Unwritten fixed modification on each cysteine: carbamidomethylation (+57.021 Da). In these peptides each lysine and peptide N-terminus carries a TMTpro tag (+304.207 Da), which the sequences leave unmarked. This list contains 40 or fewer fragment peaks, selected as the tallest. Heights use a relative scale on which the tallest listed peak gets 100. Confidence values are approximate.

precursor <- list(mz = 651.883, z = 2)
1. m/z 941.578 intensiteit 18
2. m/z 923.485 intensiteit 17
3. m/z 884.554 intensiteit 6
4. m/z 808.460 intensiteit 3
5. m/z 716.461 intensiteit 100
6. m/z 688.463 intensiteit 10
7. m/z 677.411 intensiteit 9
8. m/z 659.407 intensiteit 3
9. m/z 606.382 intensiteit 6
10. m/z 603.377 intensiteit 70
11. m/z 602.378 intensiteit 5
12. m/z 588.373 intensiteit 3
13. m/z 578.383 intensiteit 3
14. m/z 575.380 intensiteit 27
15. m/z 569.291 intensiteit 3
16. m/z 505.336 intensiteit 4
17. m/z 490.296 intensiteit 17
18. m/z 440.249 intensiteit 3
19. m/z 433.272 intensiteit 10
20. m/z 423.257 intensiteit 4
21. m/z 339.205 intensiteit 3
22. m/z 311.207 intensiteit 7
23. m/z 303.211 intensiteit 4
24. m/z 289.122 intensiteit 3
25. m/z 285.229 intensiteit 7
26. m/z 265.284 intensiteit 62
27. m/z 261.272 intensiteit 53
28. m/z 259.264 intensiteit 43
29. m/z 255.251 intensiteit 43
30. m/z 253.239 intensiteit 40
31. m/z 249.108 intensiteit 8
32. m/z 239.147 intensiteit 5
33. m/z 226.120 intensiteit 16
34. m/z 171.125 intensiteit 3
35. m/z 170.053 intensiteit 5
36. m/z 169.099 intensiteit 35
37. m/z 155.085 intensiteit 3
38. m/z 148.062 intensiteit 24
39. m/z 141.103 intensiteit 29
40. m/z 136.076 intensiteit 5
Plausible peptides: {"QGIIPAGLTE": "high, 99%"}
Mods: only the fixed ones | Elemental formula: C52[13C]7H100N12[15N]2O18 | Calculated mass: 1301.7516 Da | Neutral mass: 1301.751 Da | Order not fixed by the main ion series: P5-A6
Interpreted peaks: [(148.062, "y1"), (249.108, "y2"), (433.272, "b1"), (490.296, "b2"), (603.377, "b3"), (716.461, "b4"), (884.554, "b6"), (941.578, "b7"), (569.291, "y6-H2O"), (575.380, "a3"), (688.463, "a4"), (226.120, "internal PAG"), (339.205, "internal IPAG"), (440.249, "internal PAGLT")]

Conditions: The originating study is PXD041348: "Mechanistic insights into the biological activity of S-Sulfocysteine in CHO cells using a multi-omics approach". The sample analysed here came from Cricetulus griseus. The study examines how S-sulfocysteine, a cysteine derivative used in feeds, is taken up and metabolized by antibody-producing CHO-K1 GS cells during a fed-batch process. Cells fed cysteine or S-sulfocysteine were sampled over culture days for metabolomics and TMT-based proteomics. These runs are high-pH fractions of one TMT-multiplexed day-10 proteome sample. Enzyme used for proteolysis: trypsin. The experiment used timsTOF Pro as its mass spectrometer.